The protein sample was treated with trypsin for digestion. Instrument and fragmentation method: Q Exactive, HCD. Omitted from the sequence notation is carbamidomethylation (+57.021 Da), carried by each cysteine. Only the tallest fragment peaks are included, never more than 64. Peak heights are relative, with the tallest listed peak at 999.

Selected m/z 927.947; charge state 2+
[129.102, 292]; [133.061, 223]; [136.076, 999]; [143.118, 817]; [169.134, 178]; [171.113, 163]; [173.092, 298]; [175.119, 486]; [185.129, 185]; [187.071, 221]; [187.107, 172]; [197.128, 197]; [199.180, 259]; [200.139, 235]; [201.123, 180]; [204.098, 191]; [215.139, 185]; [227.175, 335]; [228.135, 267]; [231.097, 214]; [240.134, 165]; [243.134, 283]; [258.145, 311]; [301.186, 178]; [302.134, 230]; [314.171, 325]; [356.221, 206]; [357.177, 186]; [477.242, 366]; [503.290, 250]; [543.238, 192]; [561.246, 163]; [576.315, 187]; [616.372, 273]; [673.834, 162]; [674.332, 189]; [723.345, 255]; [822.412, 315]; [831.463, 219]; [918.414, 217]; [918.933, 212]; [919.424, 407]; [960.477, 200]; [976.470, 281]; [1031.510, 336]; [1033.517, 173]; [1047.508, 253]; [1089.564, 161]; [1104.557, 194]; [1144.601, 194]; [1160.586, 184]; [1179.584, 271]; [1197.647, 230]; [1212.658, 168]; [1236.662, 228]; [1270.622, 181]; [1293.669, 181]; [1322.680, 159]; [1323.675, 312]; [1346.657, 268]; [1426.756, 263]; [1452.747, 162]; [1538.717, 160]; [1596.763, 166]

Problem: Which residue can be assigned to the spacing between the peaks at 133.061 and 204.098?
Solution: Measured gap 71.037 versus residue mass 71.037: a match to alanine (A).

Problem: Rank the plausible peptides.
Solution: LLEFLSSDQAQGGYAAAN 0.99

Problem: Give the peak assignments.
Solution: y1 (133.061), Y immonium (136.076), y2-NH3 (187.071), a2 (199.180), y2 (204.098), b2 (227.175), b3 (356.221), b4 (503.290), b5 (616.372), precursor-H2O++ (918.933), precursor-NH3++ (919.424), b9 (1033.517), b10 (1104.557), b13 (1346.657)

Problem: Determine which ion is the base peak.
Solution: It is Y immonium at m/z 136.076: the immonium ion of tyrosine.

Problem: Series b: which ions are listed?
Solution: b2, b3, b4, b5, b9, b10 and b13.